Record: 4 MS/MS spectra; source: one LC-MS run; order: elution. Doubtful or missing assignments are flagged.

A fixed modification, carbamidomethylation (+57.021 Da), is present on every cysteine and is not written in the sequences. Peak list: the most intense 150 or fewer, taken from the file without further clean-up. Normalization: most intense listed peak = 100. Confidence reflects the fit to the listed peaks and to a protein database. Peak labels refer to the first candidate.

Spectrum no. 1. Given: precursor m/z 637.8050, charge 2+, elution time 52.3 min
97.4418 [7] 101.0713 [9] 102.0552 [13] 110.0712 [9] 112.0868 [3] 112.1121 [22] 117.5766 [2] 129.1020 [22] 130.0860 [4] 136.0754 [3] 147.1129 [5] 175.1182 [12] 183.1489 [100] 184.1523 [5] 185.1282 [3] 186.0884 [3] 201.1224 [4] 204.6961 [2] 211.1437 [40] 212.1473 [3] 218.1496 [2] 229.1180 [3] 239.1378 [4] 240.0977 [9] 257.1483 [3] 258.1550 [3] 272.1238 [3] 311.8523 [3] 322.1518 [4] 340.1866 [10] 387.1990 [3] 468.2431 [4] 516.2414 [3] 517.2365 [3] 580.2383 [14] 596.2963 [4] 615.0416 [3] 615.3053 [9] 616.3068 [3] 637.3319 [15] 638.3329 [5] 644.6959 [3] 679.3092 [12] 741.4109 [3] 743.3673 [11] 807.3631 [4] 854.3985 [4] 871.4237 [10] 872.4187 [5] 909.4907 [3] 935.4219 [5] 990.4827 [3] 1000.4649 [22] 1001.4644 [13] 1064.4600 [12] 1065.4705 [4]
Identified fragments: 101.0713 is imm. Q | 102.0552 is imm. E | 112.0868 is imm. R-NH3 | 175.1182 is y1 | 183.1489 is a2 | 184.1523 is a2 isotope | 201.1224 is internal VE-CO | 211.1437 is b2 | 212.1473 is b2 isotope | 229.1180 is internal VE | 258.1550 is y2-CH4SO | 322.1518 is y2 | 340.1866 is b3 | 387.1990 is y3-CH4SO | 468.2431 is b4 | 516.2414 is y4-CH4SO | 580.2383 is y4 | 596.2963 is b5 | 615.3053 is y5-CH4SO | 616.3068 is y5-CH4SO isotope | 679.3092 is y5 | 743.3673 is y6-CH4SO | 807.3631 is y6 | 871.4237 is y7-CH4SO | 935.4219 is y7 | 1000.4649 is y8-CH4SO | 1001.4644 is y8-CH4SO isotope | 1064.4600 is y8 | 1065.4705 is y8 isotope
Rank 1: (+26)-ALEQQVEEM(ox)R
Confidence in the match: very likely, 85%
Explained intensity: 69%
Neutral mass: 1273.595 Da
Stretches of unproven order: A1-L2

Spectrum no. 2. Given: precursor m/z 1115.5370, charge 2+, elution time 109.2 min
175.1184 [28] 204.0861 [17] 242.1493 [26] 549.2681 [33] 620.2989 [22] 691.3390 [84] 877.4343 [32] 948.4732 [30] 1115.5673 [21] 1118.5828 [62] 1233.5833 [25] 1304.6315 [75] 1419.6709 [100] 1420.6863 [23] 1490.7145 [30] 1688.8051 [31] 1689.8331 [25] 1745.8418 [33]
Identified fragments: 175.1184 is y1 | 242.1493 is b3 | 549.2681 is y5 | 620.2989 is y6 | 691.3390 is y7 | 877.4343 is y9 | 948.4732 is y10 | 1118.5828 is y12 | 1233.5833 is y13 | 1304.6315 is y14 | 1419.6709 is y15 | 1420.6863 is y15 isotope | 1490.7145 is y16 | 1688.8051 is y18 | 1745.8418 is y19
Rank 1: GALQDGPTADAN(deam)GLASVAASSAER
Confidence in the match: near certain, 98%
Explained intensity: 91%
Neutral mass: 2229.059 Da
Stretches of unproven order: G1-L3, Q4-D5, P7-T8, G13-L14, S16-V17, S20-E23

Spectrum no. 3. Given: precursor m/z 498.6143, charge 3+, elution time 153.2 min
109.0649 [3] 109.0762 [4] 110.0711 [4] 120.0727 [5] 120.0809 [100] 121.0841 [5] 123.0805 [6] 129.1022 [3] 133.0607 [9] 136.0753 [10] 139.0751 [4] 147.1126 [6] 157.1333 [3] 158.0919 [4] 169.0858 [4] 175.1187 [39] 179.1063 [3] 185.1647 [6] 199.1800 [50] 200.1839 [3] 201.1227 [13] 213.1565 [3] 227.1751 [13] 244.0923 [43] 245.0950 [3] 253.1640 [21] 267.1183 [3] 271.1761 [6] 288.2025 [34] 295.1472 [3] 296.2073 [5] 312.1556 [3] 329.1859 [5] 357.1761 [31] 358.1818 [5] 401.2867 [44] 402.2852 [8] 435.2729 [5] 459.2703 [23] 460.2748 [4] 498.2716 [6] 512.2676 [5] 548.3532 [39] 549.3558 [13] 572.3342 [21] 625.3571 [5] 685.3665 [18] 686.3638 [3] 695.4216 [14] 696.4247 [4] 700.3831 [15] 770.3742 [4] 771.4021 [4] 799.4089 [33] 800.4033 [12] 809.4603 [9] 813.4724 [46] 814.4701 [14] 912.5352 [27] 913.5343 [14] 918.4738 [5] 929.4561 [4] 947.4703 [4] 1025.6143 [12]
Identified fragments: 120.0809 is imm. F | 121.0841 is imm. F isotope | 136.0753 is imm. Y | 158.0919 is y1-NH3 | 175.1187 is y1 | 199.1800 is internal LL-CO | 200.1839 is internal LL-CO isotope | 227.1751 is internal LL | 244.0923 is internal EN | 245.0950 is internal EN isotope | 271.1761 is y2-NH3 | 288.2025 is y2 | 296.2073 is b2 | 401.2867 is y3 | 459.2703 is b3 | 460.2748 is b3 isotope | 548.3532 is y4 | 549.3558 is y4 isotope | 685.3665 is b5 | 686.3638 is b5 isotope | 695.4216 is y5 | 696.4247 is y5 isotope | 799.4089 is b6 | 809.4603 is y6 | 929.4561 is b7-NH3
Rank 1: (+26)-IRYPENFFLLR
Confidence in the match: likely, 75%
Neutral mass: 1492.821 Da

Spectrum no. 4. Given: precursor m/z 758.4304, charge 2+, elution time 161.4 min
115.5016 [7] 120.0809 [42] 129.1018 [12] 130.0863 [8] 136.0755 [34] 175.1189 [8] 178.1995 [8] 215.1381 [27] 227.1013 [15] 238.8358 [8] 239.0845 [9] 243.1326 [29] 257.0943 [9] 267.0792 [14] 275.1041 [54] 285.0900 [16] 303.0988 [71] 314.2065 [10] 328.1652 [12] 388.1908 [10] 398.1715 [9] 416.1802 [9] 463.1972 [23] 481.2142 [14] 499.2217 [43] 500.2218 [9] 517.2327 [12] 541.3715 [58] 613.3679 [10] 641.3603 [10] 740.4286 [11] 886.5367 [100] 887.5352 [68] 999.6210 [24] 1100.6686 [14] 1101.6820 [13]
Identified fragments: 120.0809 is imm. F | 129.1018 is y1-H2O | 130.0863 is y1-NH3 | 215.1381 is internal LT | 275.1041 is a2 | 285.0900 is b2-H2O | 303.0988 is b2 | 388.1908 is a3 | 398.1715 is b3-H2O | 416.1802 is b3 | 499.2217 is b4-H2O | 500.2218 is b4-H2O isotope | 517.2327 is b4 | 541.3715 is y5 | 641.3603 is internal PTFPVV | 886.5367 is y8 | 887.5352 is y8 isotope | 999.6210 is y9 | 1100.6686 is y10
Rank 1: (+26)-EM(ox)LTLPTFPVVVK
Confidence in the match: toss-up, 40%
Neutral mass: 1514.846 Da

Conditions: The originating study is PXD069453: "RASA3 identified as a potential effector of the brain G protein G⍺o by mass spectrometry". Sample: Mus musculus. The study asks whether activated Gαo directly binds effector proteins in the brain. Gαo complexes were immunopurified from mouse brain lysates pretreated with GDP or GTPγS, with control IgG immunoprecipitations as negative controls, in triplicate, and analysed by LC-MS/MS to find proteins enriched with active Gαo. Recorded for this sample: material: whole brain lysate immunoprecipitate; treatment: anti-Gαo IP, GTPγS; dose: 100 µM nucleotide; extract: gel plug in-gel tryptic digest. Digested with trypsin. The mass spectrometer used for acquisition was Q Exactive Plus.